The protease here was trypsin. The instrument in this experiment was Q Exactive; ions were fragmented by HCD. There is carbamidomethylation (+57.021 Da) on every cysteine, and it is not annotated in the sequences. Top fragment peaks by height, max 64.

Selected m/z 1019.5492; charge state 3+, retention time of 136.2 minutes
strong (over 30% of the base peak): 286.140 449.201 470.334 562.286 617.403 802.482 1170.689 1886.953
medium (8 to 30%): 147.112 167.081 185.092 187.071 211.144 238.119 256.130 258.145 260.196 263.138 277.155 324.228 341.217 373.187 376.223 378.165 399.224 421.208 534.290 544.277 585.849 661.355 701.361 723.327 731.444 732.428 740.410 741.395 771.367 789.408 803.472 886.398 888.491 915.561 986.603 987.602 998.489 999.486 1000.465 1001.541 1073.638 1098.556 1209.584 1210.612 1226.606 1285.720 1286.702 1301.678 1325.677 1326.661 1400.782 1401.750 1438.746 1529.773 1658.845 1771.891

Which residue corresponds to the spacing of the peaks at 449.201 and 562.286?
Subtraction gives 113.085, which matches the residue mass of leucine or isoleucine (L/I) (113.084).

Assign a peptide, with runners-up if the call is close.
ADVYLVQVLYHVEELDPSALANFPLLK
Conf.: confident, 99%

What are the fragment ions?
y1	147.112
internal PS-H2O	167.081
internal PS	185.092
b2	187.071
internal PL	211.144
internal PSA-H2O	238.119
internal PSA	256.130
a3	258.145
y2	260.196
internal VY	263.138
internal YL	277.155
b3	286.140
internal PLL	324.228
internal LVQ	341.217
internal VYL	376.223
internal DVY	378.165
a4	421.208
b4	449.201
y4	470.334
a5	534.290
b5-H2O	544.277
b5	562.286
y11^2+	585.849
y5	617.403
b6	661.355
y6	731.444
b7	789.408
y7	802.482
b8	888.491
y8	915.561
y9	986.603
y9 13C	987.602
y10	1073.638
y11	1170.689
y12	1285.720
b11	1301.678
b14	1658.845
b16	1886.953

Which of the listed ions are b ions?
b2, b3, b4, b5, b6, b7, b8, b11, b14 and b16.

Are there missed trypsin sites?
None were missed.

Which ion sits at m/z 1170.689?
m/z 1170.689: y11, the last 11 residues (PSALANFPLLK), charge 1+.